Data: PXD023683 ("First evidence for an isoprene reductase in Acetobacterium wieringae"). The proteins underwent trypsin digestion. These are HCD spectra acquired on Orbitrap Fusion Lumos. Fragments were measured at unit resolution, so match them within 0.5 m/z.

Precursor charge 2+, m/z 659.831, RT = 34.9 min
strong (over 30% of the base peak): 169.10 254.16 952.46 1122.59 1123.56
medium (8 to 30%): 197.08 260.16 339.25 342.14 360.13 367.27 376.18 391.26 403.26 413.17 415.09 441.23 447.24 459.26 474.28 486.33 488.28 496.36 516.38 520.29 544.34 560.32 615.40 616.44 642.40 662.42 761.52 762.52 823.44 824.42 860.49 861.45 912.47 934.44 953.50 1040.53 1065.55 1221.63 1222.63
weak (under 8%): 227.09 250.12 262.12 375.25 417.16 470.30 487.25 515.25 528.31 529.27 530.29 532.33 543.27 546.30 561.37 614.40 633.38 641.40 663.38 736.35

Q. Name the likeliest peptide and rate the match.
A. {"PVGIESTDEMLK": "99%"}

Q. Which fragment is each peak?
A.
260.16,y2
391.26,y3
520.29,y4
736.35,y6
823.44,y7
952.46,y8
1065.55,y9
1122.59,y10
1221.63,y11
197.08,b2
254.16,b3
367.27,b4
496.36,b5
934.44,y8-H2O
169.10,a2
339.25,a4
824.42,y7 isotope
953.50,y8 isotope
1123.56,y10 isotope
1222.63,y11 isotope

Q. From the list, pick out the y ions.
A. y2, y3, y4, y6, y7, y8, y9, y10 and y11.

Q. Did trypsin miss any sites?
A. No.